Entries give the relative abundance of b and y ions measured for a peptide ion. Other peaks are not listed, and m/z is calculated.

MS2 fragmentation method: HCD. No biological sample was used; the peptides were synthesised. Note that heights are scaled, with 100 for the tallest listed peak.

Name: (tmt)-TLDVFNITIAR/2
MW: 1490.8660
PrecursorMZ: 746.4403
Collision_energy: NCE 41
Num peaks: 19
175.119 63 y_1
246.156 12 y_2
287.190 15 y_5 2+
331.218 34 b_1
359.240 8 y_3
444.302 12 b_2
460.288 10 y_4
559.329 100 b_3
573.372 8 y_5
658.397 63 b_4
687.415 7 y_6
805.466 35 b_5
834.483 12 y_7
919.509 50 b_6
933.552 49 y_8
1032.593 8 b_7
1048.579 12 y_9
1133.640 4 b_8
1161.663 10 y_10

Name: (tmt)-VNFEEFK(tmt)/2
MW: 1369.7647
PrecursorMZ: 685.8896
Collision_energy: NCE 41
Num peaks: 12
329.239 99 b_1
376.276 80 y_1
443.282 100 b_2
523.344 83 y_2
590.350 40 b_3
652.387 46 y_3
719.393 72 b_4
781.429 28 y_4
848.435 59 b_5
928.498 18 y_5
995.504 10 b_6
1042.541 26 y_6

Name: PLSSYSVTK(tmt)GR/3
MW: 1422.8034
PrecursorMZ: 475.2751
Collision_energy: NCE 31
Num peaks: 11
175.119 10 y_1
211.144 9 b_2
232.140 2 y_2
298.176 3 b_3
395.261 1 y_5 2+
438.777 4 y_6 2+
520.309 9 y_7 2+
563.825 14 y_8 2+
607.341 100 y_9 2+
663.883 48 y_10 2+
690.446 1 y_4

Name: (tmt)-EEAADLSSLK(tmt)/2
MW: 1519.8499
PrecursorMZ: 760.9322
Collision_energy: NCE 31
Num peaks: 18
359.213 24 b_1
376.276 41 y_1
488.255 34 b_2
489.360 13 y_2
559.292 21 b_3
576.392 18 y_3
630.330 18 b_4
663.424 26 y_4
745.357 100 b_5
776.508 73 y_5
858.441 20 b_6
891.535 21 y_6
945.473 13 b_7
962.572 18 y_7
1032.505 9 b_8
1033.609 20 y_8
1145.589 10 b_9
1162.652 19 y_9

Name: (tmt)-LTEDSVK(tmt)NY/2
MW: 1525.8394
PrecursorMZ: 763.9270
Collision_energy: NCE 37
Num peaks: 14
343.254 51 b_1
444.302 19 b_2
573.345 22 b_3
616.369 37 b_7 2+
653.382 51 y_3
673.390 32 b_8 2+
688.371 100 b_4
752.450 13 y_4
775.404 46 b_5
839.482 58 y_5
874.472 33 b_6
954.509 20 y_6
1083.552 13 y_7
1184.600 37 y_8

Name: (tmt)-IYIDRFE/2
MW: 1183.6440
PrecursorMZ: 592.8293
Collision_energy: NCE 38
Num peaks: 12
148.060 19 y_1
295.129 31 y_2
343.254 58 b_1
445.768 77 b_5 2+
451.230 100 y_3
506.318 62 b_2
519.303 12 b_6 2+
566.257 8 y_4
619.402 38 b_3
679.341 12 y_5
734.429 77 b_4
842.404 54 y_6

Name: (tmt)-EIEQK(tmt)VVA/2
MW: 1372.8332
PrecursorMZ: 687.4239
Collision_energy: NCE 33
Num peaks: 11
359.213 19 b_1
472.297 10 b_2
543.832 28 b_5 2+
593.366 86 b_6 2+
601.339 11 b_3
642.900 100 b_7 2+
645.450 6 y_4
729.398 6 b_4
773.508 8 y_5
902.551 11 y_6
1015.635 10 y_7

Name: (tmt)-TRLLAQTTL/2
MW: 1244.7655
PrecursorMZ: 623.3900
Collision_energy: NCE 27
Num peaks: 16
132.102 3 y_1
233.150 22 y_2
334.197 7 y_3
357.247 5 b_4 2+
392.766 5 b_5 2+
456.795 17 b_6 2+
462.256 1 y_4
487.319 4 b_2
507.319 40 b_7 2+
533.293 1 y_5
557.843 100 b_8 2+
600.403 4 b_3
713.487 4 b_4
784.524 5 b_5
912.583 10 b_6
1013.630 7 b_7